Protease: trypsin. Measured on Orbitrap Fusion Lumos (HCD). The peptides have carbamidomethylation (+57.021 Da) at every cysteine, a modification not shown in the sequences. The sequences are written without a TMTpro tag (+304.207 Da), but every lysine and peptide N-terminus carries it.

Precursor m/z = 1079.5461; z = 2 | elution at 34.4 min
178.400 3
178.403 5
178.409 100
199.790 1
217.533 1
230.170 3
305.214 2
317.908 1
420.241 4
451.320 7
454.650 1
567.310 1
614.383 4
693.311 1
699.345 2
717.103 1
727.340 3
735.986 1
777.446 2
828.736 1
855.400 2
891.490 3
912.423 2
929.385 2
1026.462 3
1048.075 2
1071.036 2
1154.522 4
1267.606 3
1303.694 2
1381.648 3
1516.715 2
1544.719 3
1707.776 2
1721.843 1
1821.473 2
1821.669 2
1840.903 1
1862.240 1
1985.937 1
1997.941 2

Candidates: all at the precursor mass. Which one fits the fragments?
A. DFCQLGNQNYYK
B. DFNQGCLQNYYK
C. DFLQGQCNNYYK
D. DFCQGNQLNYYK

Which one? D, DFCQGNQLNYYK. Series b and y, matched ions: 13 for A, 11 for B, 10 for C and 16 for D.

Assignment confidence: secure
Assigned peaks: y(1)+ = 451.320; b(7)+ = 1154.522; b(1)+ = 420.241; y(2)+ = 614.383; y(4)+ = 891.490; b(9)+ = 1381.648; b(3)+ = 727.340; b(6)+ = 1026.462; b(10)+ = 1544.719; b(8)+ = 1267.606; b(11)+ = 1707.776; b(4)+ = 855.400; a(3)+ = 699.345; whole tag = 305.214; p-NH3++ = 1071.036; y(3)+ = 777.446; a(10)+ = 1516.715; b(5)+ = 912.423; y(8)+ = 1303.694; b(2)+ = 567.310